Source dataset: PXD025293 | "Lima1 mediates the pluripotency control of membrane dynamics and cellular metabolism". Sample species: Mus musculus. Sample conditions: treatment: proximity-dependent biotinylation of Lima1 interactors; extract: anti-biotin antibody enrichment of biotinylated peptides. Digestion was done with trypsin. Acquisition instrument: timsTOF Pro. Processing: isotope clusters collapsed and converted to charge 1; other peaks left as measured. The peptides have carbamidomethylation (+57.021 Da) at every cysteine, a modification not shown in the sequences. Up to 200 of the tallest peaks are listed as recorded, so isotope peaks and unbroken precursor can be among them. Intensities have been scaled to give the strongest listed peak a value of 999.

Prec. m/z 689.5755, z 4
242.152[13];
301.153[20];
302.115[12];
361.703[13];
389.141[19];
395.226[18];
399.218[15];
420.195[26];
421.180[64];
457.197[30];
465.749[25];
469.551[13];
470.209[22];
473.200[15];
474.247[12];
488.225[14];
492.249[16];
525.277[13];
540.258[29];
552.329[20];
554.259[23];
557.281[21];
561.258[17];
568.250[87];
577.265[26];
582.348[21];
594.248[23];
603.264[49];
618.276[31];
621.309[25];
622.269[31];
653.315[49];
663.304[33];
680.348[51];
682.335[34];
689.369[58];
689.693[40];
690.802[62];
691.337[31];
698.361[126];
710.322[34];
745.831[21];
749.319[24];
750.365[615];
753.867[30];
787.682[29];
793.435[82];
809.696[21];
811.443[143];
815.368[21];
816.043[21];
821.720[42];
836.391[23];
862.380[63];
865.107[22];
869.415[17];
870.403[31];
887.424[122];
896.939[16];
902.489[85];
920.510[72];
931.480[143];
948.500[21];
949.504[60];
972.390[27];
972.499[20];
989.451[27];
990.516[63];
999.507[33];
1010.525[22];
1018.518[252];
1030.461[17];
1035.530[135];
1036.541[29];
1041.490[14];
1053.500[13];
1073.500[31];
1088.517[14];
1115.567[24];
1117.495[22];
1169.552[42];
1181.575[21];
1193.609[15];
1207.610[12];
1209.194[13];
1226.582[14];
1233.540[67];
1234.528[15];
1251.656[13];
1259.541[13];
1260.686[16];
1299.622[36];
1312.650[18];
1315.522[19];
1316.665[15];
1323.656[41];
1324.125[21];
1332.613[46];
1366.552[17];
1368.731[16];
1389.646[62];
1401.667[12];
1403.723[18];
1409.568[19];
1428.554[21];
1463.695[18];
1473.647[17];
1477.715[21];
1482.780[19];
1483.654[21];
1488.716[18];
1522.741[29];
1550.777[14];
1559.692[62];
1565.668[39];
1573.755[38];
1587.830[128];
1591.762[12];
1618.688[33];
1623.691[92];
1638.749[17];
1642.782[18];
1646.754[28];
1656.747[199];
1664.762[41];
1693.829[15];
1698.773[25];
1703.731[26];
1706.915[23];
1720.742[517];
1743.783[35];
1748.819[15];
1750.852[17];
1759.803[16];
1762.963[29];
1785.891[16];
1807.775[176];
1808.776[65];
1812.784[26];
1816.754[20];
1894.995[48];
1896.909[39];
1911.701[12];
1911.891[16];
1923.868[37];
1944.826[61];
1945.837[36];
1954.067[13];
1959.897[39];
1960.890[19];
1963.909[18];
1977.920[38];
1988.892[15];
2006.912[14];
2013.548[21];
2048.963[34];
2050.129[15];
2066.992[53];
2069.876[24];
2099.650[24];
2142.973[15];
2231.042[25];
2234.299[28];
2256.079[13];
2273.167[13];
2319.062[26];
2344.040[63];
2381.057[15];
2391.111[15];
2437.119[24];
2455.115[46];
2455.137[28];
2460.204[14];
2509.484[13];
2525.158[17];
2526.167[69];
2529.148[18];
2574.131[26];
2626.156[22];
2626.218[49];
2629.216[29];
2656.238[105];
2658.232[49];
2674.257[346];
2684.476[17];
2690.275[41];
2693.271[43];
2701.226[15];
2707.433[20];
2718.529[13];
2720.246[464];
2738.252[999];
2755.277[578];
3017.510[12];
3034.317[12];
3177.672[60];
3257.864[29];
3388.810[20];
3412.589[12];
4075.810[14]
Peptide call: QTAHFLLHSPGM[Oxidation]SVCWHPEETFK
Chance of being right: 99%
Lower-ranked matches: none close
Modifications: oxidation on M12 | Mass error: +1.7 ppm | Source protein: Nucleoporin Nup37 (Nup37, Q9CWU9) | Protein positions: 158-180 | Residues the ladder does not order: Q1-T2, H4-L6, G11-M12, T21-F22
Annotated peaks:
301.153 b3
302.115 int. PGM[Oxidation]
395.226 y3
420.195 b4-H2O
421.180 b4-NH3
465.749 b8-H2O 2+
568.250 b5-NH3
603.264 y15 3+
653.315 y5
680.348 b6-H2O
698.361 b6
710.322 y11 2+
750.365 y6
787.682 b20 3+
793.435 b7-H2O
811.443 b7
869.415 y7-H2O
870.403 b22 3+
887.424 y7
920.510 a8
931.480 b8-NH3
948.500 b8
1018.518 b9-NH3
1035.530 b9
1036.541 b9 isotope
1073.500 y8
1115.567 b10-NH3
1233.540 y9
1332.613 y10
1522.741 b14
1559.692 y13-CH4SO
1623.691 y13
1656.747 y14-CH4SO
1664.762 b15-H2O
1703.731 y14-NH3
1720.742 y14
1743.783 y15-CH4SO
1807.775 y15
1808.776 y15 isotope
1944.826 y16
1945.837 y16 isotope
1988.892 b17-NH3
2344.040 b20-NH3
2437.119 y20-H2O
2455.137 y20
2526.167 y21
2755.277 precursor